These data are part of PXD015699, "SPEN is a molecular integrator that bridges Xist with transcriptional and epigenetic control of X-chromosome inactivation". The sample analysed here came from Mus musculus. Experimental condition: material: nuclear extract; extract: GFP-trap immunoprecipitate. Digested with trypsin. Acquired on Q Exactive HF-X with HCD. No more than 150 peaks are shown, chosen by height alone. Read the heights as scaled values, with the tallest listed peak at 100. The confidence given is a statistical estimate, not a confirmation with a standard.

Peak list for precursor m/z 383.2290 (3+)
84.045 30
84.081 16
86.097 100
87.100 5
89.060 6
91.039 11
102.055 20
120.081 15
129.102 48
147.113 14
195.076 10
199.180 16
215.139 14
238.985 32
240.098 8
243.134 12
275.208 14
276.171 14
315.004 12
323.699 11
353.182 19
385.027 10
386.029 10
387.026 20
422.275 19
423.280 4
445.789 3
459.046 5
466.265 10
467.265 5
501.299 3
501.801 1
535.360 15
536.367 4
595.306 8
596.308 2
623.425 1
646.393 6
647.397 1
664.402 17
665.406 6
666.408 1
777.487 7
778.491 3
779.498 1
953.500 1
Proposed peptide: QELLELFKK
Estimated confidence: very high, 99%
Elemental formula: C54H90N12O15 | Precursor mass error: +0.3 ppm | Intensity explained: 77% | Bonds covered: 7 of 8 | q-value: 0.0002 | Observed mass: 1146.665 Da | Residues whose order the peaks leave open: Q1-E2
Assignments: [(84.045, "immonium E-H2O"), (84.081, "immonium K-NH3"), (86.097, "immonium L/I"), (87.100, "immonium L/I 13C"), (102.055, "immonium E"), (120.081, "immonium F"), (129.102, "y1-H2O"), (147.113, "y1"), (215.139, "internal EL-CO"), (240.098, "b2-H2O"), (243.134, "internal EL"), (275.208, "y2"), (276.171, "internal FK"), (323.699, "y5-H2O++"), (353.182, "b3-H2O"), (422.275, "y3"), (423.280, "y3 13C"), (445.789, "y7++"), (466.265, "b4-H2O"), (467.265, "b4-H2O 13C"), (535.360, "y4"), (536.367, "y4 13C"), (595.306, "b5-H2O"), (596.308, "b5-H2O 13C"), (646.393, "y5-H2O"), (647.397, "y5-H2O 13C"), (664.402, "y5"), (665.406, "y5 13C"), (666.408, "y5 13C2"), (777.487, "y6"), (778.491, "y6 13C"), (779.498, "y6 13C2")]